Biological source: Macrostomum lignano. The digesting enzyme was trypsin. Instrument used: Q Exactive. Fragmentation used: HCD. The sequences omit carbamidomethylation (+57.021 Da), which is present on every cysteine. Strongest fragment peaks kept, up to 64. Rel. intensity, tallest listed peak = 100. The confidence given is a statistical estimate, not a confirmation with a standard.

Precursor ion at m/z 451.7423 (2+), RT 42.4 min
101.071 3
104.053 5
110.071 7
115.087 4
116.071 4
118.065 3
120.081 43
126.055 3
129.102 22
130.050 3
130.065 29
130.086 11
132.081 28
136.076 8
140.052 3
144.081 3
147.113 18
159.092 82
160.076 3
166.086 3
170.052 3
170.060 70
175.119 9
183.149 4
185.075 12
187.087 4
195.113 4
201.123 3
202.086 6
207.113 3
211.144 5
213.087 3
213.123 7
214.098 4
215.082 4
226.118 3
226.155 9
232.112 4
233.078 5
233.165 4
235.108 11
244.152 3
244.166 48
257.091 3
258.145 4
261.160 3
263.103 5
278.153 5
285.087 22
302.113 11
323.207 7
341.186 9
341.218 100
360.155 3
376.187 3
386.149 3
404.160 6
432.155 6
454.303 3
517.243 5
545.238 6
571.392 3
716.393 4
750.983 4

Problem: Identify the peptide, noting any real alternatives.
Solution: WDFLPPK
Confidence in the match: confident, 99%

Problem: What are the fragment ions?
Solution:
mz,ion
341.218,y(3)
159.092,imm(W)
244.166,y(2)
120.081,imm(F)
129.102,y(1)-H2O
147.113,y(1)
235.108,internal DF-CO
130.086,y(1)-NH3
302.113,b(2)
226.155,y(2)-H2O
323.207,y(3)-H2O
263.103,internal DF
211.144,internal LP
183.149,internal LP-CO
716.393,y(6)
195.113,internal PP
233.165,internal FL-CO
376.187,internal DFL
261.160,internal FL
454.303,y(4)

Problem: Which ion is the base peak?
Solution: For m/z 341.218, the assignment is y(3): the last 3 residues (PPK), charge 1+.

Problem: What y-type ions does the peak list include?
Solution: y1, y2, y3, y4 and y6.

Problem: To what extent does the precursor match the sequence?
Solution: Referenced to the computed m/z of 451.7422, the error is +0.3 ppm.

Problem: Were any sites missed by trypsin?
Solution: None were missed.